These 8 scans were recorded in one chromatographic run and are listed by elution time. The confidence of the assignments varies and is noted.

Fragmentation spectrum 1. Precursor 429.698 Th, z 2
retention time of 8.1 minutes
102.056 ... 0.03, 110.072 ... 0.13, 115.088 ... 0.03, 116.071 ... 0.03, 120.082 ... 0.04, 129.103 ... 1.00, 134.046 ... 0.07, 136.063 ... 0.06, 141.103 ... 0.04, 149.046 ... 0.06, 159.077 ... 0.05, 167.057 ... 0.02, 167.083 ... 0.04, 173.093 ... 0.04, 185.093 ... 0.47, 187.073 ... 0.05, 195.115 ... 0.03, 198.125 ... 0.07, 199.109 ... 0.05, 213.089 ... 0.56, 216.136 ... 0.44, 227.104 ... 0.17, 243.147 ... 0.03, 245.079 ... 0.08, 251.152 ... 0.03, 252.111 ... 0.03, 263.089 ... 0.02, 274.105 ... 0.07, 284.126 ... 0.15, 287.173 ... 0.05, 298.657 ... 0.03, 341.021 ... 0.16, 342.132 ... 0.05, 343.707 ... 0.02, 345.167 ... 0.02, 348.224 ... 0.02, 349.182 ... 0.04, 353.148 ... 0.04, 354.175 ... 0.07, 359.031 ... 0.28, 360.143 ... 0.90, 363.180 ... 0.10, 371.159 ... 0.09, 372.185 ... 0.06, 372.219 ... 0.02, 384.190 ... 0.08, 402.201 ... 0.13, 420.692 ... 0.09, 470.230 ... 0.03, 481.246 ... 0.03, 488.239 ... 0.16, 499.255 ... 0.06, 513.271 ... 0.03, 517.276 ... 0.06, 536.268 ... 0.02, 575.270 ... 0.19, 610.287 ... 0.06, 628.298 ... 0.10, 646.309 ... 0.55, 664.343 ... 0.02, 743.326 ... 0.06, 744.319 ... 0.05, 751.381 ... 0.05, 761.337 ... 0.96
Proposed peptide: PDASKPED
Probability correct: 98%
Monoisotopic mass: 857.3767 Da
Order not fixed by the main ion series: none
Annotated peaks:
134.05,y1
263.09,y2
360.14,y3
488.24,y4
575.27,y5
646.31,y6
761.34,y7
213.09,b2
284.13,b3
371.16,b4
499.26,b5
298.66,b6++
363.18,b7++
245.08,y2-H2O
342.13,y3-H2O
470.23,y4-H2O
628.30,y6-H2O
743.33,y7-H2O
353.15,b4-H2O
481.25,b5-H2O
354.18,b7-H2O++
185.09,a2
420.69,precursor-H2O++
159.08,internal AS
187.07,internal DA
198.13,internal SK-H2O
199.11,internal PE-CO
216.14,internal SK
227.10,internal PE
274.11,internal DAS
287.17,internal ASK
402.20,internal DASK
102.06,imm E

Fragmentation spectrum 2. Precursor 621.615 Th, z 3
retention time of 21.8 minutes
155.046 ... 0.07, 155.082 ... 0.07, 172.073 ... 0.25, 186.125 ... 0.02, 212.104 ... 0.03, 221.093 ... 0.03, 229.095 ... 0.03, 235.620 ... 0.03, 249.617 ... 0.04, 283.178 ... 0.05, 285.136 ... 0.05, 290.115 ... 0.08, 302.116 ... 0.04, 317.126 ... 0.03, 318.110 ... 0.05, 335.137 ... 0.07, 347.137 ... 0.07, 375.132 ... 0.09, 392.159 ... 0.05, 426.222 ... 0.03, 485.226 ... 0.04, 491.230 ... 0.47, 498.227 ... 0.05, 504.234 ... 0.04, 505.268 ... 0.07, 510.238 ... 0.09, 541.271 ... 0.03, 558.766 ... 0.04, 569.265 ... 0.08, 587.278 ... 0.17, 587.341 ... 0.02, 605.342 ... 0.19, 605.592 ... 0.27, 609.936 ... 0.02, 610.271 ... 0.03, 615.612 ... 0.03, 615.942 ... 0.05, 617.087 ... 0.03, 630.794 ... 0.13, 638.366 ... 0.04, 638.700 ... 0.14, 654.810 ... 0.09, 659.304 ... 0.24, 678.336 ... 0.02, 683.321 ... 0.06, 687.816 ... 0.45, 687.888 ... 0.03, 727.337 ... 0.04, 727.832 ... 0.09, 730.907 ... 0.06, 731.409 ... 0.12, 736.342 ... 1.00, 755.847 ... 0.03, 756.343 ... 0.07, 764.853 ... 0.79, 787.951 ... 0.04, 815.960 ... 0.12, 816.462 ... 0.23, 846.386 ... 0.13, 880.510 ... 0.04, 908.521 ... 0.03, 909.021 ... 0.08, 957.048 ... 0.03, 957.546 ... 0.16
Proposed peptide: GNYGPGGSGGSGGYGGRSRY
Probability correct: 90%
Monoisotopic mass: 1861.8092 Da
Order not fixed by the main ion series: G1-N2, G10-Y20
Annotated peaks:
558.77,y11++
587.28,y12++
630.79,y13++
659.30,y14++
687.82,y15++
736.34,y16++
764.85,y17++
510.24,y17+++
846.39,y18++
172.07,b2
335.14,b3
392.16,b4
678.34,y6-NH3
727.34,y16-H2O++
727.83,y16-NH3++
755.85,y17-H2O++
756.34,y17-NH3++
155.05,b2-NH3
317.13,b3-H2O
318.11,b3-NH3
375.13,b4-NH3
615.61,precursor-H2O+++
615.94,precursor-NH3+++
155.08,internal GP
212.10,internal GPG
221.09,internal YG

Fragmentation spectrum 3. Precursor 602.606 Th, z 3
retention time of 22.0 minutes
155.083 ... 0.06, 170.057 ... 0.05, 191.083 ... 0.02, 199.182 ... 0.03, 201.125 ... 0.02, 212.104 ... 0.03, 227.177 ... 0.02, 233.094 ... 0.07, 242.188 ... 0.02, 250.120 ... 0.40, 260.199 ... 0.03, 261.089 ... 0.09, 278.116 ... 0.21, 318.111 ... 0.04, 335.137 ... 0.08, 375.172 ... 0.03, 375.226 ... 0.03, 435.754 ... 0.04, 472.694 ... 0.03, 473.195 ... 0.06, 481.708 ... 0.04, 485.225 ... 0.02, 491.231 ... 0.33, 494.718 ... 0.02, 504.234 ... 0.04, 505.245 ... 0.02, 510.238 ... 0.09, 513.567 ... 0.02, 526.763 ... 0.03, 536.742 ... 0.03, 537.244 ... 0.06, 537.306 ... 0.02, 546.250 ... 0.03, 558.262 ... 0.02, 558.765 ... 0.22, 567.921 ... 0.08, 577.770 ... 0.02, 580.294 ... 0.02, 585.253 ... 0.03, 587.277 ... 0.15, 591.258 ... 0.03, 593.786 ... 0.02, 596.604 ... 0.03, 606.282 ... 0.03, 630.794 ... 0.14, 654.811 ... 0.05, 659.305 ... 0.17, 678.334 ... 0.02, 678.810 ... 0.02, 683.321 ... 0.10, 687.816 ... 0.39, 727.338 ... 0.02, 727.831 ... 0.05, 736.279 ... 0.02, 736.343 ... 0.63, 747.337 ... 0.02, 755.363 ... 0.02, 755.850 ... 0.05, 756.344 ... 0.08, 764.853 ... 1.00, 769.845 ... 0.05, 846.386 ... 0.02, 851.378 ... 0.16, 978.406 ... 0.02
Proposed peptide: NYGPGGSGGSGGYGGRSRY
Probability correct: 90%
Monoisotopic mass: 1804.7877 Da
Order not fixed by the main ion series: G9-Y19
Annotated peaks:
558.77,y11++
587.28,y12++
630.79,y13++
659.31,y14++
687.82,y15++
736.34,y16++
491.23,y16+++
764.85,y17++
510.24,y17+++
846.39,y18++
278.12,b2
335.14,b3
678.33,y6-NH3
678.81,y15-H2O++
727.34,y16-H2O++
727.83,y16-NH3++
755.85,y17-H2O++
756.34,y17-NH3++
261.09,b2-NH3
318.11,b3-NH3
250.12,a2
596.60,precursor-H2O+++
155.08,internal GP
212.10,internal GPG
375.17,internal YGPG

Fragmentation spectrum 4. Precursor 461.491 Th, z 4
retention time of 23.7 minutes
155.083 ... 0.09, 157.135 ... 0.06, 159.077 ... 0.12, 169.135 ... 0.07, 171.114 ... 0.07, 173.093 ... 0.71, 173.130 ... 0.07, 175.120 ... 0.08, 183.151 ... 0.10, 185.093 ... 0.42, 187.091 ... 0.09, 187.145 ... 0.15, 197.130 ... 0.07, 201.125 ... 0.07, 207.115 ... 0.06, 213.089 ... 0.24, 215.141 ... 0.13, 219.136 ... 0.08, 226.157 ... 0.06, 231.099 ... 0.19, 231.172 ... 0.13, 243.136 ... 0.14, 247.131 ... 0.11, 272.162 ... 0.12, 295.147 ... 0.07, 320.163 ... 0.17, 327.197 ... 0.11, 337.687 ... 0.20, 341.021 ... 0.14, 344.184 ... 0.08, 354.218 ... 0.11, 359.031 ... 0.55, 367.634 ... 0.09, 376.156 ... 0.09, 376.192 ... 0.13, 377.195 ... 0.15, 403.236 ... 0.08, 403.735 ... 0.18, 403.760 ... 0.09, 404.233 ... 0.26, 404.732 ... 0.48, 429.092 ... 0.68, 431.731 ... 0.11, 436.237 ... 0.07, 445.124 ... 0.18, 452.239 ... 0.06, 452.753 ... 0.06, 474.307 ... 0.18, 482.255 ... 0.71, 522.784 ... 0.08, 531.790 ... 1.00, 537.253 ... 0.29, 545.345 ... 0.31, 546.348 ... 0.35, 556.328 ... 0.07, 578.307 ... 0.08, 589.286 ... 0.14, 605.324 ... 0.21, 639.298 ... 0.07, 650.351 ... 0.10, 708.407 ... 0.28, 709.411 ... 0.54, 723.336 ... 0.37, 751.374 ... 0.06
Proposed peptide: M[+15.9949]KFNPFVTSDRSKNR
Probability correct: 90%
Monoisotopic mass: 1841.9207 Da
Order not fixed by the main ion series: M1-N4, S9-N14
Annotated peaks:
175.12,y1
431.73,y7++
482.26,y8++
531.79,y9++
605.32,y10++
436.24,y11+++
537.25,b4
522.78,y9-H2O++

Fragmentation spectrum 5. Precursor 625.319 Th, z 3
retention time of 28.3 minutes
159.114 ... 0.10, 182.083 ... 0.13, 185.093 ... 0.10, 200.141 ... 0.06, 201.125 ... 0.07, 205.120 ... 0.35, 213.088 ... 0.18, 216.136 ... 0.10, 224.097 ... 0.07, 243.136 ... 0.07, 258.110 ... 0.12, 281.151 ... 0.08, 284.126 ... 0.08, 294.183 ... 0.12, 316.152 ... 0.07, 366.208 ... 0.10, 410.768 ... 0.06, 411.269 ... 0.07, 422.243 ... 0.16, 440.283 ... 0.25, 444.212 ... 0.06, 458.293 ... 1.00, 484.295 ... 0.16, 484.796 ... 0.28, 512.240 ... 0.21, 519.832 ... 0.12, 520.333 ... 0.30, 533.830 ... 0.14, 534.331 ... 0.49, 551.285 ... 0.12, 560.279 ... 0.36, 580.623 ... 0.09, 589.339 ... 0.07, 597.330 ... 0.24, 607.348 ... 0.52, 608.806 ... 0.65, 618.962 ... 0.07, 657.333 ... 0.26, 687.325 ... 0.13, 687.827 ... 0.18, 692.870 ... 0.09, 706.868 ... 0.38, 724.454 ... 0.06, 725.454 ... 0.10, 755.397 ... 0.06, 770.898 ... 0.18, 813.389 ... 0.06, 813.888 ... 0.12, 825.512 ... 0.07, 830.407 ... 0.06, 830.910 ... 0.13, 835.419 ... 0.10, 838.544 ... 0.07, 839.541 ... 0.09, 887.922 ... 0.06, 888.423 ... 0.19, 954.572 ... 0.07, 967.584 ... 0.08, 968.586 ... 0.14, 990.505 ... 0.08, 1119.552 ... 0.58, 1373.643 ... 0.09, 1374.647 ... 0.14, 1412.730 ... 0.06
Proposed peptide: AKVERADGYEPPVQESV
Probability correct: 99%
Monoisotopic mass: 1872.9218 Da
Order not fixed by the main ion series: A1-K2, V3-Y9, S16-V17
Annotated peaks:
205.12,y2
755.40,y7
200.14,b2
990.51,b9
1119.55,b10
560.28,b10++
608.81,b11++
657.33,b12++
1412.73,b13
706.87,b13++
770.90,b14++
835.42,b15++
316.15,y3-H2O
444.21,y4-H2O
294.18,internal PPV
422.24,internal PPVQ
551.29,internal PPVQE

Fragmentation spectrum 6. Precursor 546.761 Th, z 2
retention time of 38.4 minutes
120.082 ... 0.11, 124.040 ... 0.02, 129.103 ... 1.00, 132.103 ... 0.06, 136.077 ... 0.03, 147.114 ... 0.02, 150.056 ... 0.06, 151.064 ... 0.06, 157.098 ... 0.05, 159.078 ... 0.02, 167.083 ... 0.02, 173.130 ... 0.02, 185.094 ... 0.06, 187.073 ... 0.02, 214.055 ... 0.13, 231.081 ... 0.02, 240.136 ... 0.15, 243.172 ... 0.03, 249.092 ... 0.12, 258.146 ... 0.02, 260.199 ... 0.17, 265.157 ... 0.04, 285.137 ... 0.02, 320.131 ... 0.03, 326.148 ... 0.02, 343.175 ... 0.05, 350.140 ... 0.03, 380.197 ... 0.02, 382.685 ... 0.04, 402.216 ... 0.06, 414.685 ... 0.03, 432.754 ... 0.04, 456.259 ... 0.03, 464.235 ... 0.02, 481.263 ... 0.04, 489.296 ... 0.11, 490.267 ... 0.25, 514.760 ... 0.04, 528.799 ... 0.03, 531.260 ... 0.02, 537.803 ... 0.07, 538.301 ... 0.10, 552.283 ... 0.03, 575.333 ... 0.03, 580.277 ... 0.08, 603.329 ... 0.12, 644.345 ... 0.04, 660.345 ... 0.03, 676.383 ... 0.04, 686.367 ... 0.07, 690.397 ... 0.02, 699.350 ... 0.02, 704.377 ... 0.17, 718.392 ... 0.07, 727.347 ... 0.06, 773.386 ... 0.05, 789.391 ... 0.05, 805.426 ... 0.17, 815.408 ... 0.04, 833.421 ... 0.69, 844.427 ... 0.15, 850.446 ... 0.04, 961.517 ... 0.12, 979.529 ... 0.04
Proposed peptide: TM[+15.9949]AEIEHFV
Probability correct: 90%
Monoisotopic mass: 1091.4957 Da
Order not fixed by the main ion series: T1-M2, F8-V9
Annotated peaks:
265.16,y2
402.22,y3
531.26,y4
644.35,y5
773.39,y6
844.43,y7
249.09,b2
320.13,b3
414.69,b7++
185.09,b2-CH4SO
231.08,b2-H2O
514.76,precursor-CH4SO++
120.08,imm F

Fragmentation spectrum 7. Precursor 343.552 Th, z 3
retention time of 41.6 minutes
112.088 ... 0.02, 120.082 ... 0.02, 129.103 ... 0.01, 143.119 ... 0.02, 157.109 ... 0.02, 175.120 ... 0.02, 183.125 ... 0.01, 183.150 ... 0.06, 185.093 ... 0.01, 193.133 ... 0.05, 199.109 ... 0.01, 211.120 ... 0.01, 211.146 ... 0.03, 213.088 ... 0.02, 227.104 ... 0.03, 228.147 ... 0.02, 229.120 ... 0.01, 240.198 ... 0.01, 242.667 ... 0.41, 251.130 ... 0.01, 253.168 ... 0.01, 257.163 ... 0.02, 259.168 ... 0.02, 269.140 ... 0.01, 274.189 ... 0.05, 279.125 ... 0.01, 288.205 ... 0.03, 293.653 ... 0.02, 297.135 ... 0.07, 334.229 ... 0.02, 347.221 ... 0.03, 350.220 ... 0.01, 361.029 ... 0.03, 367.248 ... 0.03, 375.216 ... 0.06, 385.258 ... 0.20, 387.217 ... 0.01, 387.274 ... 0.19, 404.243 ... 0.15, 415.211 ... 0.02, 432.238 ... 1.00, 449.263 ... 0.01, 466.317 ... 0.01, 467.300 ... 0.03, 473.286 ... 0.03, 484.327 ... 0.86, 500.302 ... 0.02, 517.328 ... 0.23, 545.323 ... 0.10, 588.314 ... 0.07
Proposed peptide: RAFGIPIRV
Probability correct: 99%
Monoisotopic mass: 1027.6291 Da
Order not fixed by the main ion series: R1-A2, R8-V9
Annotated peaks:
274.19,y2
387.27,y3
484.33,y4
242.67,y4++
228.15,b2
375.22,b3
432.24,b4
545.32,b5
257.16,y2-NH3
466.32,y4-H2O
467.30,y4-NH3
211.12,b2-NH3
415.21,b4-NH3
347.22,a3
404.24,a4
517.33,a5
183.15,internal IP-CO
211.15,internal IP
367.25,internal PIR
112.09,imm R-NH3
120.08,imm F

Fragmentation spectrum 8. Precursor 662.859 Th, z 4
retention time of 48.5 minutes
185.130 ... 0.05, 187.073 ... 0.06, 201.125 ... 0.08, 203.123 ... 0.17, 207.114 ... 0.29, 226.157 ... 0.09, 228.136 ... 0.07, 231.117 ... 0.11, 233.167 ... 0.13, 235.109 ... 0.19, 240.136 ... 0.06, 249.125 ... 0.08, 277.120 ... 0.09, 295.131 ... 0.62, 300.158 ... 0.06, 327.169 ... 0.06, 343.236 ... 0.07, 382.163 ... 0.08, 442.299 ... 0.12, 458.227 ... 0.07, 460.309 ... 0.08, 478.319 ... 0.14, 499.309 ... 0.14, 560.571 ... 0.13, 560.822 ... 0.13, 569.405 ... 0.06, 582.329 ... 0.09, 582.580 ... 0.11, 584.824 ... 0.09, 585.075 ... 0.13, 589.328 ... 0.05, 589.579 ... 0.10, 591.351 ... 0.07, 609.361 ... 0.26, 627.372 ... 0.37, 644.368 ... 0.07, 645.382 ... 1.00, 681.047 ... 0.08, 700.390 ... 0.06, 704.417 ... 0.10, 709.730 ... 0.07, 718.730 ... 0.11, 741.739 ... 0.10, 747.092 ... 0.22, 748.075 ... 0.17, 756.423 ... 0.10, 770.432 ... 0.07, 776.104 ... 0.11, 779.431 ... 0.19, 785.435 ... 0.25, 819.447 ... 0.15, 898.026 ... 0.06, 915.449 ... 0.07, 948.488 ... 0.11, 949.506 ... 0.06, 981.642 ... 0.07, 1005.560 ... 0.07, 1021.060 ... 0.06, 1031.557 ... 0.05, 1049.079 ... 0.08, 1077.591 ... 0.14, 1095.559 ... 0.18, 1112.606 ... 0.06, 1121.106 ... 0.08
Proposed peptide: [+42.0106]-SKSESPKEPEQLRKLFIGGLSFE
Probability correct: 60%
Annotated peaks:
295.13,y2
382.16,y3
915.45,b8
458.23,b8++
1049.08,b18++
1077.59,b19++
718.73,b19+++
756.42,b20+++
785.44,b21+++
277.12,y2-H2O
240.14,b2-H2O
327.17,b3-H2O
228.14,internal IGG

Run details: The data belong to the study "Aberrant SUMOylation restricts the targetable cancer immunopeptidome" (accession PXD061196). Biological source: Homo sapiens. The study asks how aberrant SUMOylation shapes the HLA class-I immunopeptidome of lymphoma and other cancer cells. A panel of lymphoma cell lines was profiled by HLA-I ligandomics, and selected lines were treated with the SUMOylation inhibitor subasumstat (TAK-981), IFN-gamma or both. This deposit holds a single HLA class-I ligand run from one untreated panel cell line. Cells lysed in 1% CHAPS; HLA-A/B/C complexes immunopurified with W6/32 antibody, peptides eluted with 1% TFA, C18 desalted; nano-LC-MS/MS data-dependent acquisition on Orbitrap, unspecific Byonic search with netMHCpan binding assignment. Sample details: strain: Karpas-1106P; material: cells (cell line); health: primary mediastinal large B-cell lymphoma; extract: HLA class-I bound peptides (W6/32 immunopurification). No protease was added before measurement. Data were collected with HCD fragmentation on Q Exactive.